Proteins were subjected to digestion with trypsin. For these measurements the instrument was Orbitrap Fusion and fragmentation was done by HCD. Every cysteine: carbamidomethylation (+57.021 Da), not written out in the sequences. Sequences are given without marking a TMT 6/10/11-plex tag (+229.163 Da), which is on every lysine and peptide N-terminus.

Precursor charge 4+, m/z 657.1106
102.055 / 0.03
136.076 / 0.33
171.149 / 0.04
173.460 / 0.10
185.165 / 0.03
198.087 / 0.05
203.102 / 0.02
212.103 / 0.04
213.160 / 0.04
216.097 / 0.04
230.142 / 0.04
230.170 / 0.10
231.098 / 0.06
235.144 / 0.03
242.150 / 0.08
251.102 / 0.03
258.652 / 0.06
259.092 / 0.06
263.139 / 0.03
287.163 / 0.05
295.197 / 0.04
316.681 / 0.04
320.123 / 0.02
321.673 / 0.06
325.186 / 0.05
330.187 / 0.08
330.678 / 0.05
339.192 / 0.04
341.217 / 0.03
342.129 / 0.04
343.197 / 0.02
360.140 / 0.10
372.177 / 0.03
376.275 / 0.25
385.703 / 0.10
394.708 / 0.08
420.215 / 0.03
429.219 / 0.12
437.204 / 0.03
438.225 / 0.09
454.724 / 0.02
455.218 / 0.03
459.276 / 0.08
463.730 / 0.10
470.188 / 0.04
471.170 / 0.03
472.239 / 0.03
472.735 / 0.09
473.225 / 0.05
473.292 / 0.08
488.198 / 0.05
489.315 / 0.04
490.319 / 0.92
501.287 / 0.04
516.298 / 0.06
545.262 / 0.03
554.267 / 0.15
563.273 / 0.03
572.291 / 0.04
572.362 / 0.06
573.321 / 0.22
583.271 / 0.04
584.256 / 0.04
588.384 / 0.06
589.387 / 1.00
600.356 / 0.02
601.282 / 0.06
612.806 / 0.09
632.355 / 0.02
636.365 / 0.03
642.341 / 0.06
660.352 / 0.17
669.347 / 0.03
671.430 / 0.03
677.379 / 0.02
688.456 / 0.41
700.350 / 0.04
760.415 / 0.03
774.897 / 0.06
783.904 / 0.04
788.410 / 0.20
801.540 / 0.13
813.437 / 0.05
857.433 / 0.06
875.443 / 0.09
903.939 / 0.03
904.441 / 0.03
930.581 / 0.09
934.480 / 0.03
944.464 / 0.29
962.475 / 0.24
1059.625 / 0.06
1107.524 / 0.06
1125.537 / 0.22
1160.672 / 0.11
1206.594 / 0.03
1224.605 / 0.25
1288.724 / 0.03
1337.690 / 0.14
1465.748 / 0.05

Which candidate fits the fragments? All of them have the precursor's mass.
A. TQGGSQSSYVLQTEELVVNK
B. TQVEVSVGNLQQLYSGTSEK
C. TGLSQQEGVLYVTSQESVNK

Select A (TQGGSQSSYVLQTEELVVNK). Ion types: b and y; matched: 21 for A, 2 for B and 4 for C.

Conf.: 99%
Peak annotations: imm. E = 102.055; imm. Y = 136.076; int. VL-CO = 185.165; int. SQ-H2O = 198.087; int. TE-CO = 203.102; int. VL = 213.160; int. SQ = 216.097; intact tag = 230.170; int. TE = 231.098; int. YV-CO = 235.144; int. LQ = 242.150; int. SY = 251.102; int. EE = 259.092; int. YV = 263.139; y3++ = 295.197; int. LQT-H2O = 325.186; int. VLQ = 341.217; int. TEE-H2O = 342.129; int. LQT = 343.197; int. TEE = 360.140; int. EEL = 372.177; y1 = 376.275; int. SSYV = 437.204; b2 = 459.276; int. LQTE = 472.239; int. TEEL = 473.225; y2-NH3 = 473.292; int. QTEE = 488.198; y2 = 490.319; b3 = 516.298; y3-NH3 = 572.362; b4 = 573.321; y3 = 589.387; a5 = 632.355; b5-H2O = 642.341; b5 = 660.352; y4-NH3 = 671.430; y4 = 688.456; a6 = 760.415; b6 = 788.410; y5 = 801.540; b7-H2O = 857.433; b7 = 875.443; y6 = 930.581; a8 = 934.480; b8-H2O = 944.464; b8 = 962.475; y7 = 1059.625; b9-H2O = 1107.524; b9 = 1125.537; y8 = 1160.672; b10-H2O = 1206.594; b10 = 1224.605; y9 = 1288.724; b11 = 1337.690; b12 = 1465.748